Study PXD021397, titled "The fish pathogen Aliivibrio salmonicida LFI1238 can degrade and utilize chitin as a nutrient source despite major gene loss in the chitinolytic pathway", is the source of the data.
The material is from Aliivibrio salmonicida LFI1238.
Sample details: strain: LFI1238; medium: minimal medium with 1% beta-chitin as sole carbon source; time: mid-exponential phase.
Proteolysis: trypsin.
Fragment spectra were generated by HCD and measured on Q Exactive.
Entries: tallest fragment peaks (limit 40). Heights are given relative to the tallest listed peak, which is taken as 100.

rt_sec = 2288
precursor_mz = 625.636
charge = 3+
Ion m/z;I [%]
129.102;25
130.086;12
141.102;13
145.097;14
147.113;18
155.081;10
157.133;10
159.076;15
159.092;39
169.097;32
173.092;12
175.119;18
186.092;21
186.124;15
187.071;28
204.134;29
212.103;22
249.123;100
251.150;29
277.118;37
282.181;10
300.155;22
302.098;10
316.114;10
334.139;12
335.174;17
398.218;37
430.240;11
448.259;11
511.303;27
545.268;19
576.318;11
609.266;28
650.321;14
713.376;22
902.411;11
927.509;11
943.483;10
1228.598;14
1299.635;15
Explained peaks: 147.11 y1 +K | 204.13 y2 +G | 335.17 y3 +M | 448.26 y4 +L | 576.32 y5 +Q | 713.38 y6 +H | 927.51 y8 +TL | 1228.60 y11 +DDA | 1299.64 y12 +A | 650.32 y12++ | 277.12 b2 +FE | 334.14 b3 +G | 129.10 y1-H2O | 130.09 y1-NH3 | 186.12 y2-H2O | 249.12 a2 | 300.16 int GEI | 302.10 int ADD | 316.11 int EGE
ID: FEGEIADDATLHQLMGK [confident]
Modifications: none
Elemental formula: C81H127N21O28S
Calculated monoisotopic mass: 1873.8880 Da
Explained intensity: 49%
Bond coverage: 11 of 16
Source protein: 33 kDa chaperonin (hslO, B6EGP6)
Species: Aliivibrio salmonicida
Residues the ladder does not order: F1-E2, E4-I5, D7-A9, T10-L11